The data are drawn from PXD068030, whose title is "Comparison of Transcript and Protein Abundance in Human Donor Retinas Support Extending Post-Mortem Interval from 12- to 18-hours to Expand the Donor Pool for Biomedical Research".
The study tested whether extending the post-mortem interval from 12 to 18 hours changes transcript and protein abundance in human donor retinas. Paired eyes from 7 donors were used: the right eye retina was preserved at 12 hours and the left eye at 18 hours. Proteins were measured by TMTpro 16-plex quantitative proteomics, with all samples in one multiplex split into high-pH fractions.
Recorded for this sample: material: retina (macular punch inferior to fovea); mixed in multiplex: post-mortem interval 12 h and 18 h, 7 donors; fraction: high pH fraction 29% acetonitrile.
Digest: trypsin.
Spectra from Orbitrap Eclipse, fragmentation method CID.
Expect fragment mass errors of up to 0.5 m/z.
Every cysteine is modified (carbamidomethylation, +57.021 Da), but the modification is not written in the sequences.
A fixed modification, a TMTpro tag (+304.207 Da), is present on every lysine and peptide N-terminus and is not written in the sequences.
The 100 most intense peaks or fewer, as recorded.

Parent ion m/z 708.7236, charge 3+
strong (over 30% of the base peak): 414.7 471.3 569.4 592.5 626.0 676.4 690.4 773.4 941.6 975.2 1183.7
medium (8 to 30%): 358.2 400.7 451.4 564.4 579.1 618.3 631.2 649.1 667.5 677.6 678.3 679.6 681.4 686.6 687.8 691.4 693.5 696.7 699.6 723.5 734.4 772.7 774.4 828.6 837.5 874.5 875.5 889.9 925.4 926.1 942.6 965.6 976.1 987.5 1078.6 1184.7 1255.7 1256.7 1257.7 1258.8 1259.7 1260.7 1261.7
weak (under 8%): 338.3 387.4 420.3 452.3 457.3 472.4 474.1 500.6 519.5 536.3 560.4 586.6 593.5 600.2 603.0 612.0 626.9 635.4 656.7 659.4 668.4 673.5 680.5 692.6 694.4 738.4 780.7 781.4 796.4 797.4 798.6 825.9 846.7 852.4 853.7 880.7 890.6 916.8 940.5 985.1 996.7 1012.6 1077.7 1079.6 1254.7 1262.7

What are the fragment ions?
773.4  y7
874.5  y8
987.5  y9
1183.7  y11
592.5  y11^2
649.1  y12^2
358.2  b4^2
828.6  b5
414.7  b5^2
941.6  b6
471.3  b6^2
569.4  b8^2
626.0  b9^2
457.3  y4-NH3
667.5  b10-H2O^2
676.4  y6 or b10^2
774.4  y7 M+1
875.5  y8 M+1
942.6  b6 M+1
1184.7  y11 M+1

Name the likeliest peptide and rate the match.
HSEGLLPVITPMAGNQR (0.99)

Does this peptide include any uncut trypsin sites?
None were missed.